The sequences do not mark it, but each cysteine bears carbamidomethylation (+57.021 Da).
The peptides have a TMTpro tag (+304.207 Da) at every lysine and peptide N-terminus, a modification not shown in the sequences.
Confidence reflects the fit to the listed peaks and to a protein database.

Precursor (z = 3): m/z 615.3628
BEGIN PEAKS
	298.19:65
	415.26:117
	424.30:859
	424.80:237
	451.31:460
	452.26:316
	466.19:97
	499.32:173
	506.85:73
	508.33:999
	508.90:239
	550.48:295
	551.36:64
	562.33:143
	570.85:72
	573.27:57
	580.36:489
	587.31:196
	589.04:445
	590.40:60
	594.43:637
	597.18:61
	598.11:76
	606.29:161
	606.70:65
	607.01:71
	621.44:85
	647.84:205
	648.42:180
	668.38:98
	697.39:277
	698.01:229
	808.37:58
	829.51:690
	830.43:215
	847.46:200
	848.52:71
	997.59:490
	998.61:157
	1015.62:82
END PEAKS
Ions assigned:
451.31	y1 +K
550.48	y2 +V
621.44	y3 +A
847.46	y5 +PE
424.30	y5 2+
1015.62	y7 +PA
508.33	y7 2+
562.33	b2 +QE
829.51	b5 +PGL
997.59	b7 +PA
647.84	b10 2+ +PEA
415.26	b5 2+ or y5-H2O 2+
499.32	b7 2+ or y7-H2O 2+
697.39	b11 2+ or y11-H2O 2+
551.36	y2 M+1
830.43	b5 M+1
848.52	y5 M+1
998.61	b7 M+1
Matches: {"QEPGLPAPEAVK": 0.99}
PTMs: only the fixed ones
Matched intensity: 58%
Bonds covered: 6 of 11
Protein match: Uncharacterized protein (KY5_2817c, A0A291Q8M1)
Protein positions: 121-132
Organism: Streptomyces formicae
Measured neutral mass: 1843.067 Da

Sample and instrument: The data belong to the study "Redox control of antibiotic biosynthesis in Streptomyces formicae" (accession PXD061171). The biological source of the sample is Streptomyces formicae. Sample details: material: whole-cell biomass; medium: SFM agar; time: 5 days growth. Protease for the digest: trypsin. Mass spectrometer: Orbitrap Eclipse. Fragmentation method: CID. Fragment m/z values are accurate only to about 0.5.